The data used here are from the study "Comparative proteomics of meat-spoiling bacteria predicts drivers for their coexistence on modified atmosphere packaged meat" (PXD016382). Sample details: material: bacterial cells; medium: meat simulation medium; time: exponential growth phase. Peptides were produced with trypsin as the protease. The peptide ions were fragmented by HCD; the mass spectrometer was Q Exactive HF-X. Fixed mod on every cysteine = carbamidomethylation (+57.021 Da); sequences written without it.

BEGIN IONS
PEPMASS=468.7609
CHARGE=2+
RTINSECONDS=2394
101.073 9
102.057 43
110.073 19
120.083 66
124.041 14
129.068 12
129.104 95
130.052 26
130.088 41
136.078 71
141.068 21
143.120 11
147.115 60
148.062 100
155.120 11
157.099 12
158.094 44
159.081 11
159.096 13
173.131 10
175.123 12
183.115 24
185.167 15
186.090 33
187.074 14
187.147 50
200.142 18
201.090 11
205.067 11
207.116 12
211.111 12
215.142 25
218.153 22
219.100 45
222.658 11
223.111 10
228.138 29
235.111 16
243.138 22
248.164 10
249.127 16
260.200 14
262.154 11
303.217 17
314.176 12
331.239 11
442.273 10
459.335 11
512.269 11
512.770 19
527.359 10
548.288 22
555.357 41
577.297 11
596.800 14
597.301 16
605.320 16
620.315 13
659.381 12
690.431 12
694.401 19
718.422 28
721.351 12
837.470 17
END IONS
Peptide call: KLEAIYAE
Conf.: high
Molecular formula: C43H69N9O14; Theoretical neutral mass: 935.4964 Da; Error: +11.6 ppm; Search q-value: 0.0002; Measured neutral mass: 935.507 Da; Order not fixed by the main ion series: K1-A4
Fragment annotation:
* 102.057 = imm. E
* 130.052 = y1-H2O
* 136.078 = imm. Y
* 148.062 = y1
* 201.090 = y2-H2O
* 219.100 = y2
* 314.176 = int(LEA)
* 442.273 = b4
* 527.359 = a5
* 555.357 = b5
* 690.431 = a6
* 718.422 = b6